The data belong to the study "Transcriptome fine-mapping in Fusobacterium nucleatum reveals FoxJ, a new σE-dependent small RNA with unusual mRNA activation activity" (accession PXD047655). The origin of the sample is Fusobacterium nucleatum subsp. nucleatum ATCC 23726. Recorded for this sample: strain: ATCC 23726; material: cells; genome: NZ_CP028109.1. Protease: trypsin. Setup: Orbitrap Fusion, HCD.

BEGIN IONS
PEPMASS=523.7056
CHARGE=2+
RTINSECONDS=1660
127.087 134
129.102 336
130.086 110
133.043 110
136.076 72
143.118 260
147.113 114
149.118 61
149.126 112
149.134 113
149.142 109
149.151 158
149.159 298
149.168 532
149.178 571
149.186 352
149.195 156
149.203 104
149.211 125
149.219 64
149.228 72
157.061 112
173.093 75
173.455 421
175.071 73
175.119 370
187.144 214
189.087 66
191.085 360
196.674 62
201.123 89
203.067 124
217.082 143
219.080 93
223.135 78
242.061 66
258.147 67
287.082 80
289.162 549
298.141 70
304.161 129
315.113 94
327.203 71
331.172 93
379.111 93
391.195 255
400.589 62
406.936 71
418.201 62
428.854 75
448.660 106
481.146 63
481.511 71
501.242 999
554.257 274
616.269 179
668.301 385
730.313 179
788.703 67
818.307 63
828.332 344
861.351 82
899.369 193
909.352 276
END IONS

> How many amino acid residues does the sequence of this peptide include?
Its length is 8 residues.

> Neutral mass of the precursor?
1045.397 Da, which is the difference m/z − 1.00728 multiplied by 2.

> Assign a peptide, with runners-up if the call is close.
M(+15.99)AC(+57.02)NYSER
Estimated probability: 99%

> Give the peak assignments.
133.043 is immonium C(cam); 136.076 is immonium Y; 175.119 is y1; 191.085 is a2; 219.080 is b2; 304.161 is y2; 315.113 is b3-64; 379.111 is b3; 391.195 is y3; 554.257 is y4; 668.301 is y5; 828.332 is y6; 899.369 is y7

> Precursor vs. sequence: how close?
The error is +0.9 ppm relative to the theoretical m/z of 523.7051.

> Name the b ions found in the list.
b2 and b3.